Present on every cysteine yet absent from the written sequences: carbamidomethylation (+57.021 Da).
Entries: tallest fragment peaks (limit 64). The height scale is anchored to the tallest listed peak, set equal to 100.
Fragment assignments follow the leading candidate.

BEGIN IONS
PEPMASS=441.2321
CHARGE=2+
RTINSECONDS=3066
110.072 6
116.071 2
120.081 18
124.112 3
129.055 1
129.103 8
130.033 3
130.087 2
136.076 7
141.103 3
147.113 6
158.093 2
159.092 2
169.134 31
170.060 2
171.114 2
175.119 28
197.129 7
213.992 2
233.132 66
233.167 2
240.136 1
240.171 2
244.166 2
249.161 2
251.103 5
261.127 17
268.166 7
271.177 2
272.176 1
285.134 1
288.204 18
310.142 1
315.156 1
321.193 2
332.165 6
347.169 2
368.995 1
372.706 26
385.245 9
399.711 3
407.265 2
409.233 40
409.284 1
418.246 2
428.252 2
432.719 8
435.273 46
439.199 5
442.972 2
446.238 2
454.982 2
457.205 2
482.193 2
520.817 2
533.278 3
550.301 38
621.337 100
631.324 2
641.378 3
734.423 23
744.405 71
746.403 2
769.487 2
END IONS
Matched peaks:
120.081 imm. F
158.093 y1-NH3
175.119 y1
197.129 b2-CH4SO
233.132 a2
261.127 b2
268.166 b3-CH4SO
271.177 y2-NH3
288.204 y2
332.165 b3
409.233 precursor-CH4SO^2
418.246 y3-NH3
432.719 precursor-NH3^2
435.273 y3
533.278 y4-NH3
550.301 y4
621.337 y5
734.423 y6
Sequence: M[Oxidation]LADFLR (confidence 98%)
Formula: C39H64N10O11S; Monoisotopic mass: 880.4477 Da; Precursor mass error: +2.2 ppm; Intensity explained: 64%; Backbone bonds with an ion: 6 of 6; Neutral mass: 880.450 Da; Residues the ladder does not order: none

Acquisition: The sample was sourced from Homo sapiens. The protease here was trypsin. Peptide fragmentation: HCD.